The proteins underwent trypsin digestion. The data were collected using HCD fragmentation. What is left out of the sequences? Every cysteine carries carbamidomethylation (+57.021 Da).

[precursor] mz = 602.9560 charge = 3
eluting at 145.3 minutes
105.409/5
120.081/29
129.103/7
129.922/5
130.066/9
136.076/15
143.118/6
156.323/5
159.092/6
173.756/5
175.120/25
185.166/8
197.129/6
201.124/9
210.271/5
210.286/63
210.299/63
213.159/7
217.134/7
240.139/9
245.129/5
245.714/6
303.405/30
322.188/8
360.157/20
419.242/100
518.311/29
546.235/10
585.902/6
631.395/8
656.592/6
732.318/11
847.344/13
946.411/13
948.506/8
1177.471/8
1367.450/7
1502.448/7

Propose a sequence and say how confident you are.
DPFWWDVDDLVPFR
Confidence: almost certain, 99%

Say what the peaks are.
120.081 = immonium F, 159.092 = immonium W, 175.120 = y1, 185.166 = internal LV-CO, 197.129 = internal VP, 213.159 = internal LV, 217.134 = internal PF-CO, 245.129 = internal PF, 322.188 = y2, 360.157 = b3, 419.242 = y3, 518.311 = y4, 546.235 = b4, 631.395 = y5, 732.318 = b5, 847.344 = b6, 946.411 = b7

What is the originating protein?
Mf5 protein (Mf, Q9VFC7), residues 310 to 323.